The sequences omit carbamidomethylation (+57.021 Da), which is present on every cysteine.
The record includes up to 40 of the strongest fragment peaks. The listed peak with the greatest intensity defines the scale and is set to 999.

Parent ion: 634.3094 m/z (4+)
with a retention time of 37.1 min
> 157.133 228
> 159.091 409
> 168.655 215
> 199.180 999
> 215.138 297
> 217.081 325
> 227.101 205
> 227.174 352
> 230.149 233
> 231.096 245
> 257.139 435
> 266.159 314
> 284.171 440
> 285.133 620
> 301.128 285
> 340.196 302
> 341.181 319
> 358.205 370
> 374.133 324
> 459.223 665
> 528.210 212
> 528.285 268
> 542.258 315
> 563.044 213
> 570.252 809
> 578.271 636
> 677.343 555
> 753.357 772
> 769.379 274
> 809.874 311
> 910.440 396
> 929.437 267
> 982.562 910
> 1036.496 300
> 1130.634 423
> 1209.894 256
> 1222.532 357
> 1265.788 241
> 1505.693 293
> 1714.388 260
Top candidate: ILTDSWALEPEDKDMIVMYHK (prob. 90%)
Mods: none; Formula: C114H176N26O35S2; Calculated monoisotopic mass: 2533.2233 Da; Precursor error: -5.8 ppm; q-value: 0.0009; From protein: Saccharopine dehydrogenase (NADP(+), L-lysine-forming) (Fjoh_1364, A5FK66); Residues: 343-363; Protein's organism: Flavobacterium johnsoniae
Fragment ions:
> 157.133 228 <n/a>
> 159.091 409 <Imm-W>
> 168.655 215 <n/a>
> 199.180 999 <a2>
> 215.138 297 <n/a>
> 217.081 325 <n/a>
> 227.101 205 <n/a>
> 227.174 352 <b2>
> 230.149 233 <n/a>
> 231.096 245 <n/a>
> 257.139 435 <n/a>
> 266.159 314 <y2-18>
> 284.171 440 <y2>
> 285.133 620 <n/a>
> 301.128 285 <n/a>
> 340.196 302 <n/a>
> 341.181 319 <n/a>
> 358.205 370 <n/a>
> 374.133 324 <n/a>
> 459.223 665 <internal-DMIV>
> 528.210 212 <n/a>
> 528.285 268 <n/a>
> 542.258 315 <n/a>
> 563.044 213 <n/a>
> 570.252 809 <n/a>
> 578.271 636 <y4>
> 677.343 555 <y5>
> 753.357 772 <y12^2>
> 769.379 274 <b7-18>
> 809.874 311 <n/a>
> 910.440 396 <n/a>
> 929.437 267 <b16^2>
> 982.562 910 <n/a>
> 1036.496 300 <y8>
> 1130.634 423 <n/a>
> 1209.894 256 <n/a>
> 1222.532 357 <n/a>
> 1265.788 241 <n/a>
> 1505.693 293 <y12>
> 1714.388 260 <n/a>

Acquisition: Sampled organism(s): Flavobacterium johnsoniae UW101. Sample details: strain: UW101; material: soluble fraction; extract: SDS-PAGE gel bands, trypsin digest. Proteins were digested with trypsin. The mass spectrometer was Orbitrap Fusion Lumos.